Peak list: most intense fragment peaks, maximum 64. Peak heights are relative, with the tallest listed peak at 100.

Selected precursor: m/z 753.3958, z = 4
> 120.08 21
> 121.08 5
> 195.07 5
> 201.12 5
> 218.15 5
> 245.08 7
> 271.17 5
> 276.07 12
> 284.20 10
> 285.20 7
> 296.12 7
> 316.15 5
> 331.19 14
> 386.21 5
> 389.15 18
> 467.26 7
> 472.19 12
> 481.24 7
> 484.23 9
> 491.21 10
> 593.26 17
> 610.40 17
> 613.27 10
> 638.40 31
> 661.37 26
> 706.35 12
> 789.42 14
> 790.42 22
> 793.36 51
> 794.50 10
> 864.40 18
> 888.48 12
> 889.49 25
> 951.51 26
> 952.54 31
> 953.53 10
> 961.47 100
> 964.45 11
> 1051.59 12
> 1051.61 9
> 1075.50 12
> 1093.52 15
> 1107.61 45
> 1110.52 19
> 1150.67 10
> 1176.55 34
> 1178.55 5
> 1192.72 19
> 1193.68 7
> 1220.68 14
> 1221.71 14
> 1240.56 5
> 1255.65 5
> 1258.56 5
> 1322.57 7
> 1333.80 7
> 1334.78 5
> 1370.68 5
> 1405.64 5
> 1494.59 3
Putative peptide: LGRPTLPSEVGIIIC(cam)DITNPASLDEMAK
Confidence: probable
Modified residues: carbamidomethylation on C15; Bond coverage: 13 of 27; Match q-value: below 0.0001; Measured neutral mass: 3009.554 Da; Order not shown by the fragments: L1-L6, P7-E9, V10-G11, I14-I17, D24-M26, A27-K28
Peak assignments:
> 120.08 21 ?
> 121.08 5 ?
> 195.07 5 ?
> 201.12 5 y2-NH3+
> 218.15 5 y2+
> 245.08 7 int(DE)
> 271.17 5 ?
> 276.07 12 int(C(cam)D)
> 284.20 10 int(GII)
> 285.20 7 ?
> 296.12 7 ?
> 316.15 5 int(SEV)
> 331.19 14 ?
> 386.21 5 ?
> 389.15 18 ?
> 467.26 7 b9-H2O++
> 472.19 12 ?
> 481.24 7 y9++
> 484.23 9 ?
> 491.21 10 ?
> 593.26 17 y5+
> 610.40 17 a6+
> 613.27 10 ?
> 638.40 31 b6+
> 661.37 26 ?
> 706.35 12 y6+
> 789.42 14 ?
> 790.42 22 ?
> 793.36 51 y7+
> 794.50 10 ?
> 864.40 18 y8+
> 888.48 12 ?
> 889.49 25 ?
> 951.51 26 b9+
> 952.54 31 ?
> 953.53 10 ?
> 961.47 100 y9+
> 964.45 11 ?
> 1051.59 12 ?
> 1051.61 9 ?
> 1075.50 12 y10+
> 1093.52 15 ?
> 1107.61 45 b11+
> 1110.52 19 ?
> 1150.67 10 ?
> 1176.55 34 y11+
> 1178.55 5 ?
> 1192.72 19 ?
> 1193.68 7 ?
> 1220.68 14 b12+
> 1221.71 14 ?
> 1240.56 5 ?
> 1255.65 5 ?
> 1258.56 5 ?
> 1322.57 7 ?
> 1333.80 7 b13+
> 1334.78 5 ?
> 1370.68 5 ?
> 1405.64 5 ?
> 1494.59 3 ?

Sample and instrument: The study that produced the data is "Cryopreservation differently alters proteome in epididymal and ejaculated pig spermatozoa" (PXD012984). Material from Sus scrofa domesticus was analysed. Digested with trypsin. Spectrometer: TripleTOF 5600.